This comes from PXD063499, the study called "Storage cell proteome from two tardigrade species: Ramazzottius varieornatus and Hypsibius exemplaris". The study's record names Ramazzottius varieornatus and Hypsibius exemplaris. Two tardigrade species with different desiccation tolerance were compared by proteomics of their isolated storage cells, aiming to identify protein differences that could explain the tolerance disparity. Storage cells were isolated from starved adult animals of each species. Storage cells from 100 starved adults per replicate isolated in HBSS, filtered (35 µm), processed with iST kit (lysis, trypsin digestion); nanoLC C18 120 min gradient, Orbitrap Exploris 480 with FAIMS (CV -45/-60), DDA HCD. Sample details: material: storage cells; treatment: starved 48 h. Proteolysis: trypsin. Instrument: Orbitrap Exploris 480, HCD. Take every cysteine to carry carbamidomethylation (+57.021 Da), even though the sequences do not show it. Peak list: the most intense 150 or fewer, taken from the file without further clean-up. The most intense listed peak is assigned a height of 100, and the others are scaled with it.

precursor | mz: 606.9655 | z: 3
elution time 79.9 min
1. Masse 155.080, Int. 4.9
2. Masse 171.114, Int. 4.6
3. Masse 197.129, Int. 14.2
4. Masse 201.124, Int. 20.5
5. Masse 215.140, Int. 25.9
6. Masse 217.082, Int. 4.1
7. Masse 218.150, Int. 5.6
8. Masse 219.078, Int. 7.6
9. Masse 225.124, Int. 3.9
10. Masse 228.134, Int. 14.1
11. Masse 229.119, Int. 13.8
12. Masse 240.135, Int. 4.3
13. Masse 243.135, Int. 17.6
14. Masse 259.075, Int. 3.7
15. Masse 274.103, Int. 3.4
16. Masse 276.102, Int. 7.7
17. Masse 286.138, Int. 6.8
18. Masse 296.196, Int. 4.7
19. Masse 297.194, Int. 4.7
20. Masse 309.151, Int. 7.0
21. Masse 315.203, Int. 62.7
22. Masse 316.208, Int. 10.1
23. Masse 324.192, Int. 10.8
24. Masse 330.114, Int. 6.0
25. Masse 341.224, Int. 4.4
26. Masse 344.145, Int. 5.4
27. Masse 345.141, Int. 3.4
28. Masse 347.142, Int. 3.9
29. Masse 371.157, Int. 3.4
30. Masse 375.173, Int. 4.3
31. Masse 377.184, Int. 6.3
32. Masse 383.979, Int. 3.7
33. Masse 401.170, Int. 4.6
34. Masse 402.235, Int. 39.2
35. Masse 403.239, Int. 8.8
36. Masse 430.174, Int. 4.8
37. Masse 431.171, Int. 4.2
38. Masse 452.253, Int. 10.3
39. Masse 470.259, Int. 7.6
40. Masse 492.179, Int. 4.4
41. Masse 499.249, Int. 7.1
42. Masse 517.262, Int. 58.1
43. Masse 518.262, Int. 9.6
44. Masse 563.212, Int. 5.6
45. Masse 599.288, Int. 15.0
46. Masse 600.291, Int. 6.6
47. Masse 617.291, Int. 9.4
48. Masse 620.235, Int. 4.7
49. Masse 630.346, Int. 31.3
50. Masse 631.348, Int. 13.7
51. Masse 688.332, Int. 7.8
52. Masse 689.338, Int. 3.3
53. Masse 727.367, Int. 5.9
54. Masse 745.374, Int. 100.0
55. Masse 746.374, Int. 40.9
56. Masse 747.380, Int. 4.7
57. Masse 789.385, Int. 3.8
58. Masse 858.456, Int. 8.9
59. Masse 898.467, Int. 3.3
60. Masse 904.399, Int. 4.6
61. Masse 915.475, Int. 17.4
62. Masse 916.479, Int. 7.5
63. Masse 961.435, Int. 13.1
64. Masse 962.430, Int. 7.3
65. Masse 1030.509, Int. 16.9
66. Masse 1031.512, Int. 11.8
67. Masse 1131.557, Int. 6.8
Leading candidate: ELVQM[Oxidation]ATDGLDIDSPAK
Certainty: almost certain, 99%
Mods: oxidation on M5; Formula: C76H127N19O30S; Calculated mass: 1817.8717 Da; Precursor mass error: +1.6 ppm; Backbone bonds with an ion: 13 of 16; Source protein: Apolipoprotein B-100 (BV898_00099, A0A1W0XEP6); Residues: 365-381; Precursor neutral mass: 1817.875 Da
Peak identities: int(GL) = 171.11, y2-NH3 = 201.12, a2 = 215.14, int(TD) = 217.08, y2 = 218.15, int(M[Oxidation]A) = 219.08, b2-H2O = 225.12, int(VQ) = 228.13, int(LD) = 229.12, b2 = 243.14, int(TDG) = 274.10, int(QM[Oxidation]) = 276.10, int(DGL) = 286.14, y3-H2O = 297.19, y3 = 315.20, y3 M+1 = 316.21, b3-H2O = 324.19, int(DID) = 344.15, int(ATDG) = 345.14, int(DSPA) = 371.16, int(VQM[Oxidation]) = 375.17, int(DGLD) = 401.17, y4 = 402.24, y4 M+1 = 403.24, b4-H2O = 452.25, b4 = 470.26, y5-H2O = 499.25, y5 = 517.26, y5 M+1 = 518.26, b5-H2O = 599.29, b5-H2O M+1 = 600.29, b5 = 617.29, y6 = 630.35, y6 M+1 = 631.35, b6 = 688.33, b6 M+1 = 689.34, y7-H2O = 727.37, y7 = 745.37, y7 M+1 = 746.37, y7 M+2 = 747.38, b7 = 789.39, y8 = 858.46, y9-NH3 = 898.47, b8 = 904.40, y9 = 915.48, y9 M+1 = 916.48, b9 = 961.44, b9 M+1 = 962.43, y10 = 1030.51, y10 M+1 = 1031.51, y11 = 1131.56